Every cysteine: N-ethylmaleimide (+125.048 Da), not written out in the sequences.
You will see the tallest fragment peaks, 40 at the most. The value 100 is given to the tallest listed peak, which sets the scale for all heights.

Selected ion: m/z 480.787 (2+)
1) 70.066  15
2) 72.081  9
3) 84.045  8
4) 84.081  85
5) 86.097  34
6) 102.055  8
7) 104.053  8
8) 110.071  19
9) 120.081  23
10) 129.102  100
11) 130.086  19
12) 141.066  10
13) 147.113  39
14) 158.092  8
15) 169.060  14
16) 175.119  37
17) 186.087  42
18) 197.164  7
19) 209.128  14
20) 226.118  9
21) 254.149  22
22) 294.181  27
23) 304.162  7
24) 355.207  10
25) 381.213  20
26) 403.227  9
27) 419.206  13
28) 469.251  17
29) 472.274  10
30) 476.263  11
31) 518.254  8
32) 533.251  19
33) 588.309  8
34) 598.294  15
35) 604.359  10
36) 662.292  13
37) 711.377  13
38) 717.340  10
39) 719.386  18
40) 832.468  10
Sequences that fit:
1. KLDKLGMR - 99%
Calculated mass: 959.5586 Da
Share of listed intensity explained: 30%
Bonds covered: 5 of 7
Protein's organism: Rattus norvegicus
Peaks accounted for:
175.119,y1
476.263,y4
604.359,y5
719.386,y6
832.468,y7
158.092,y1-NH3
472.274,precursor-NH3^2
84.081,immonium K-NH3
86.097,immonium L/I
104.053,immonium M

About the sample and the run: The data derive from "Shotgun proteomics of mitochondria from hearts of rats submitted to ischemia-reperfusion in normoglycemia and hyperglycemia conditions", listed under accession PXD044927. This one is from Rattus norvegicus. Protease used: trypsin. Data acquired on Q Exactive HF.